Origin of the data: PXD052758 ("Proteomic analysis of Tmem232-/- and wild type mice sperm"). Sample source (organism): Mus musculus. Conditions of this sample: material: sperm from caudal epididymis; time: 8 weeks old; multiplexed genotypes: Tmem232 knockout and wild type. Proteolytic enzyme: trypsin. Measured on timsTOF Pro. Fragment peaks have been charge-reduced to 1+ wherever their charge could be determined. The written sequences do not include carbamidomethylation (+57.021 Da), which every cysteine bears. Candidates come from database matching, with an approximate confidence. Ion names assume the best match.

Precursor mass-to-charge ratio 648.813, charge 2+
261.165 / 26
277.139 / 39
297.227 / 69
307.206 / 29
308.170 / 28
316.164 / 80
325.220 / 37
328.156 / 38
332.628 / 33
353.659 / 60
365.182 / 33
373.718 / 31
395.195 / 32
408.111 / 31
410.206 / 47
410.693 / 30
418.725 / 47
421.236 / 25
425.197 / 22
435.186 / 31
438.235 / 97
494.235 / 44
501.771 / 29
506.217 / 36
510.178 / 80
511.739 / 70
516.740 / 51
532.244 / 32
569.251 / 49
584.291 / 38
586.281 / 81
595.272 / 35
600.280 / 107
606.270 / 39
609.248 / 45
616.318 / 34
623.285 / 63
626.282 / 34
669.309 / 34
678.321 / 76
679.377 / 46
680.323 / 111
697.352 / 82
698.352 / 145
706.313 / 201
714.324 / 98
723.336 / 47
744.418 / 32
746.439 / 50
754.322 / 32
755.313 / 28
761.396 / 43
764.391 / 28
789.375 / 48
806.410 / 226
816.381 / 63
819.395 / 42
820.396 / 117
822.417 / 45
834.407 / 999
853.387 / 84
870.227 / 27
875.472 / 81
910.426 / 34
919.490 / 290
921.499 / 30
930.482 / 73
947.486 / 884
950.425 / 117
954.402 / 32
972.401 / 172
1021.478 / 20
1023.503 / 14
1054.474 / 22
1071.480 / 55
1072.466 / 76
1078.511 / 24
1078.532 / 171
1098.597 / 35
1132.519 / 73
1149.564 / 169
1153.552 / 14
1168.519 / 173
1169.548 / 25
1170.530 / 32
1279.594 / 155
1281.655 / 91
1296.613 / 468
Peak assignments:
* 600.280 = y5+
* 714.324 = y7+
* 972.401 = y9+
* 1071.480 = y10+
* 1168.519 = y11+
* 325.220 = b3+
* 697.352 = b7+
* 834.407 = b8+
* 947.486 = b9+
* 1078.532 = b10+
* 1149.564 = b11+
* 954.402 = y9-H2O+
* 680.323 = b7-NH3+
* 930.482 = b9-NH3+
* 297.227 = a3+
* 806.410 = a8+
* 919.490 = a9+
* 1296.613 = p+
* 308.170 = GHL internal
* 569.251 = PVEEGG internal
Call: KPVEEGGHLMAE
Probability: 99%
Could also be: none
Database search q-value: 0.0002 | Measured neutral mass: 1295.611 Da | Stretches of unproven order: none